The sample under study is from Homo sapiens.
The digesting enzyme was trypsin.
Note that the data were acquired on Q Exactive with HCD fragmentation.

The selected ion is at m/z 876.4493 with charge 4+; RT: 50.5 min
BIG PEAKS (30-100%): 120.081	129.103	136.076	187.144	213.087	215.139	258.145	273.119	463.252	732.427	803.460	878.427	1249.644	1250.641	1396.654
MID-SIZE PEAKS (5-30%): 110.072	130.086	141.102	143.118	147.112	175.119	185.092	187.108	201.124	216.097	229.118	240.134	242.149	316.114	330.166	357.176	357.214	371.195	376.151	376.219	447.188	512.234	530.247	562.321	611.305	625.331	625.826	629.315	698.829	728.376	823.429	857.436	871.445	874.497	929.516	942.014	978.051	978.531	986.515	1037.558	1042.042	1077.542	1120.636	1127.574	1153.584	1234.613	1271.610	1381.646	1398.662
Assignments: y1-H2O = 129.103 | y1-NH3 = 130.086 | immonium Y = 136.076 | y1 = 147.112 | int. PD-CO = 185.092 | int. VS = 187.108 | a2 = 187.144 | int. TV = 201.124 | int. PD = 213.087 | b2 = 215.139 | int. LD = 229.118 | int. AGL = 242.149 | y2-NH3 = 258.145 | int. DAE = 316.114 | b3 = 330.166 | int. VEK = 357.214 | int. PDY = 376.151 | y3 = 376.219 | int. PDYA = 447.188 | y4 = 463.252 | b5-H2O = 512.234 | b5 = 530.247 | y5 = 562.321 | b6-H2O = 611.305 | y12²⁺ = 625.331 | b6 = 629.315 | b7 = 728.376 | y7 = 732.427 | y8 = 803.460 | b8 = 857.436 | y9 = 874.497 | y10 = 1037.558 | b21²⁺ = 1127.574 | y12 = 1249.644 | y24-H2O²⁺ = 1250.641
Putative IDs:
* TLDAEVVEKPAKEETVVENATPDYAAGLVSTQK - 90%
Calculated mass: 3501.7726 Da
Matched intensity: 67%
Bonds covered: 15 of 32
Protein match: Negative elongation factor A (NELFA, Q9H3P2)
Protein positions: 277-309
Protein's organism: Homo sapiens
Neutral mass: 3501.768 Da